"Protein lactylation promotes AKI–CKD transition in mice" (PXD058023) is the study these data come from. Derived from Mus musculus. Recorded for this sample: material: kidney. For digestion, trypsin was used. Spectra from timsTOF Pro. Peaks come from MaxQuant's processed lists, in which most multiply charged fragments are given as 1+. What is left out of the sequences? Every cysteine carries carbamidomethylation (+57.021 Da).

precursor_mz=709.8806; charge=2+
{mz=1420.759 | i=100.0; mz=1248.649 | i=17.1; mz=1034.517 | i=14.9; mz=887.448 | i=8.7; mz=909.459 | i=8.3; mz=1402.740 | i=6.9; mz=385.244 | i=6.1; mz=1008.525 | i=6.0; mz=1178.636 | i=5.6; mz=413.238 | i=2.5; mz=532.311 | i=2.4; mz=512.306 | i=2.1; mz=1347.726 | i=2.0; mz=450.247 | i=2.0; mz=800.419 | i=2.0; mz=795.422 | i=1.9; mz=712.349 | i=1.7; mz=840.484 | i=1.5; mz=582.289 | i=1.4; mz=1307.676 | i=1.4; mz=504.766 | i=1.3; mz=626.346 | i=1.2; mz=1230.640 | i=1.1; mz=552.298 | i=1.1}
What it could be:
1. AVK[+86.0368]FSTFELYK: 90%
Formula: C69H103N13O19
Error: -1.9 ppm
Matched intensity: 28%
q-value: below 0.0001
Species: Mus musculus
Fragment ions:
{mz=1420.759 | i=100.0 | label=?; mz=1248.649 | i=17.1 | label=y9; mz=1034.517 | i=14.9 | label=y8; mz=887.448 | i=8.7 | label=y7; mz=909.459 | i=8.3 | label=?; mz=1402.740 | i=6.9 | label=?; mz=385.244 | i=6.1 | label=b3; mz=1008.525 | i=6.0 | label=?; mz=1178.636 | i=5.6 | label=?; mz=413.238 | i=2.5 | label=?; mz=532.311 | i=2.4 | label=b4; mz=512.306 | i=2.1 | label=?; mz=1347.726 | i=2.0 | label=y10; mz=450.247 | i=2.0 | label=?; mz=800.419 | i=2.0 | label=y6; mz=795.422 | i=1.9 | label=?; mz=712.349 | i=1.7 | label=?; mz=840.484 | i=1.5 | label=?; mz=582.289 | i=1.4 | label=?; mz=1307.676 | i=1.4 | label=?; mz=504.766 | i=1.3 | label=?; mz=626.346 | i=1.2 | label=?; mz=1230.640 | i=1.1 | label=y9-H2O; mz=552.298 | i=1.1 | label=y4}